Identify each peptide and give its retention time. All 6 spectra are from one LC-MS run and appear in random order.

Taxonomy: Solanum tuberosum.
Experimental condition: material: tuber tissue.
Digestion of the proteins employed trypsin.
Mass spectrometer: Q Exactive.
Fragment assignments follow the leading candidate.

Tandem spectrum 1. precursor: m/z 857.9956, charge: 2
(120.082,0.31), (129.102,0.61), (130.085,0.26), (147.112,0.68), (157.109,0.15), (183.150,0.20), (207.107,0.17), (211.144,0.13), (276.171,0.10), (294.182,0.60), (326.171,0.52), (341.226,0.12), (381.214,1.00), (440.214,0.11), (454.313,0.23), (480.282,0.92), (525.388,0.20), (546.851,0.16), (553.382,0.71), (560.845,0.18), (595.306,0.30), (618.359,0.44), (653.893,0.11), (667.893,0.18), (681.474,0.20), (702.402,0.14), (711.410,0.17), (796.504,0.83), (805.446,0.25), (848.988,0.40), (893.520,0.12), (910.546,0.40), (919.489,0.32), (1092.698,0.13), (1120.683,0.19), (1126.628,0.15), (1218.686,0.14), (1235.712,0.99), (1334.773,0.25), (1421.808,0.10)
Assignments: y1+ 147.11; y2+ 294.18; y3+ 381.21; y4+ 480.28; y5+ 595.31; y7+ 805.45; y8+ 919.49; b3+ 341.23; b4+ 454.31; b5+ 553.38; b6+ 681.47; b7+ 796.50; b8+ 910.55; b10+ 1120.68; b10++ 560.85; b11+ 1235.71; b11++ 618.36; b12+ 1334.77; b12++ 667.89; b13+ 1421.81; b13++ 711.41; y1-H2O+ 129.10; y1-NH3+ 130.09; y2-H2O+ 276.17; b8-NH3+ 893.52; b11-NH3+ 1218.69; b13-H2O++ 702.40; a5+ 525.39; precursor-H2O++ 848.99; int PL-CO 183.15; int PL 211.14; int PLD 326.17; int DNPL 440.21; immonium F 120.08
Match: RLALVKDNPLDVSFK - 99%
RT (min): 81.0

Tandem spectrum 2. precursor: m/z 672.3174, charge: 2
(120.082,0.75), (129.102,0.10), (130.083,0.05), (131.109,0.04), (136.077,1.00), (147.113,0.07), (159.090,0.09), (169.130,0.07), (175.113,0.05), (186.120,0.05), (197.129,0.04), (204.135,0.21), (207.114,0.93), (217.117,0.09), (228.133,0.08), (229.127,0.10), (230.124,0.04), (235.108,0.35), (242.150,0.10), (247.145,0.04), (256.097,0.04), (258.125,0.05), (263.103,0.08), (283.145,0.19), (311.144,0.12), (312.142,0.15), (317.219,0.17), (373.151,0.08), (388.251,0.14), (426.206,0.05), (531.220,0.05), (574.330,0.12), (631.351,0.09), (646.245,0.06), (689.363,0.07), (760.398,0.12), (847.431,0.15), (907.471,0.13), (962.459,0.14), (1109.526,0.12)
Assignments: y1+ 147.11; y2+ 204.14; y3+ 317.22; y4+ 388.25; y5+ 574.33; y6+ 689.36; y7+ 760.40; y8+ 847.43; y9+ 962.46; y10+ 1109.53; b2+ 235.11; y1-H2O+ 129.10; a2+ 207.11; int ALG 242.15; int WA 258.13; int FD 263.10; int ADW 373.15; immonium F 120.08; immonium Y 136.08; immonium W 159.09
Match: AYFDSADWALGK - 99%
RT (min): 90.3

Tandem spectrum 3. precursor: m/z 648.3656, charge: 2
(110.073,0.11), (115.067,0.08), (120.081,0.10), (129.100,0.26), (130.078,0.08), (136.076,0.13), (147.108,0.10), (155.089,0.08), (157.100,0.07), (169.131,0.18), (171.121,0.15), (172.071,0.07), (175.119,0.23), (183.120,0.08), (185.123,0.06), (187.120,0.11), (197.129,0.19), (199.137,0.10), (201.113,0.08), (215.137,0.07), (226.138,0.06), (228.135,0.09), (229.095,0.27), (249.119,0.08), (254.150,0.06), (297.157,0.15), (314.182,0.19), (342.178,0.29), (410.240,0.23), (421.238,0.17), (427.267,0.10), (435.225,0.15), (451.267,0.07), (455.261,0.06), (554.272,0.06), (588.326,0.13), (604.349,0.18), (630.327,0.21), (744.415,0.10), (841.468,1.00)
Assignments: y1+ 175.12; y3+ 451.27; y4+ 588.33; y6+ 744.42; y7+ 841.47; y7++ 421.24; b3+ 228.14; b4+ 342.18; b5+ 455.26; a4+ 314.18; a5+ 427.27; int GGN 229.10; int PGV 254.15; int PGVHY 554.27; immonium H 110.07; immonium Y 136.08
Match: IGGNLPGVHYIR - 99%
RT (min): 59.4

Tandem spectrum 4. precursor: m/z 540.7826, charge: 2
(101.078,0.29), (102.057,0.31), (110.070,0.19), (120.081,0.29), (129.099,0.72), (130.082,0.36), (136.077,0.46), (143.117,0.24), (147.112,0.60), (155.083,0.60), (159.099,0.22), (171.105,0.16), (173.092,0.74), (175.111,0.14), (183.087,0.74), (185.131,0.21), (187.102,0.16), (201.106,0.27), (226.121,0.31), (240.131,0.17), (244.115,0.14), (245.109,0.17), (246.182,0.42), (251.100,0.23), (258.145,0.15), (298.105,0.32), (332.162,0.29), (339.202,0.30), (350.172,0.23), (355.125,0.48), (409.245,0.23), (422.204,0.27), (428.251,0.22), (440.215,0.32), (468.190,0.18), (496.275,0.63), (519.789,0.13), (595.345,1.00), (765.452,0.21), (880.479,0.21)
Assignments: y1+ 147.11; y2+ 246.18; y3+ 409.25; y4+ 496.28; y5+ 595.35; y7+ 765.45; y8+ 880.48; b3-H2O+ 298.11; b4-H2O+ 355.13; a1+ 102.06; a2+ 173.09; int SY 251.10; int VSY-H2O 332.16; int VSY 350.17; immonium Y 136.08
Match: EADGIVSYVK - 99%
RT (min): 55.2

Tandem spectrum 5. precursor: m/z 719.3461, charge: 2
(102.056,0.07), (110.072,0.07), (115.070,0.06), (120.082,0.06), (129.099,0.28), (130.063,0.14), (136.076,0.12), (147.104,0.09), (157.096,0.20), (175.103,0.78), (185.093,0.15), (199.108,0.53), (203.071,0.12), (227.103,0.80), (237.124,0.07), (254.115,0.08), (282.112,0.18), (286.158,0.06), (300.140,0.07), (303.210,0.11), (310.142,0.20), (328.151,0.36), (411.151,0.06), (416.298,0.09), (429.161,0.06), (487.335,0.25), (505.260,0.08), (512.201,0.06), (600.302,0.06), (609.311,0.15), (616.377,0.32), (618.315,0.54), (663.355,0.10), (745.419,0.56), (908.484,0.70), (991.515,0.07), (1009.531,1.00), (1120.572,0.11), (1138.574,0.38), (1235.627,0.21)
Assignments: y2+ 303.21; y3+ 416.30; y4+ 487.34; y5+ 616.38; y6+ 745.42; y7+ 908.48; y8+ 1009.53; y9+ 1138.57; y10+ 1235.63; y10++ 618.32; b4+ 429.16; y8-H2O+ 991.52; y9-H2O+ 1120.57; y10-H2O++ 609.31; b4-H2O+ 411.15; b5-H2O+ 512.20; int SP-CO 157.10; int SP 185.09; int PE-CO 199.11; int PE 227.10; int PET-H2O 310.14; int PET 328.15; immonium E 102.06; immonium Y 136.08
Match: DSPETYEEALKR - 99%
RT (min): 47.7

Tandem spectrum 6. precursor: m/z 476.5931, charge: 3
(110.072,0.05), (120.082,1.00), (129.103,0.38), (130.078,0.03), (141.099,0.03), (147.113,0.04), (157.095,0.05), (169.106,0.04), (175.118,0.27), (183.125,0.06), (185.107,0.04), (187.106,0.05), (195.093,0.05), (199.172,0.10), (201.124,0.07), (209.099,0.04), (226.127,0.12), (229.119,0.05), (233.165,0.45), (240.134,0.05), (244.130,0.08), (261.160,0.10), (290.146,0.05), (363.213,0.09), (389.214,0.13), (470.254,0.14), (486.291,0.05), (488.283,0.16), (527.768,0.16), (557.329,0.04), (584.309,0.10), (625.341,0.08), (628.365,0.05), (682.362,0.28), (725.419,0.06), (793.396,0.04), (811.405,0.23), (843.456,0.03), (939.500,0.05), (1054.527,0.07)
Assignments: y1+ 175.12; y2+ 290.15; y3+ 389.21; y4+ 488.28; y5+ 625.34; y6+ 682.36; y7+ 811.41; y8+ 939.50; y8++ 470.25; y9+ 1054.53; y9++ 527.77; y10++ 584.31; b2+ 261.16; y7-H2O+ 793.40; a2+ 233.17; int DK 244.13; immonium H 110.07; immonium F 120.08
Match: FLIDKEGHVVDR - 99%
Probably mixed in: IDPAAPLEK (2+), giving y1+ 147.11; b2+ 229.12; y4+ 486.29; y5+ 557.33; y6+ 628.37; y7+ 725.42
RT (min): 48.4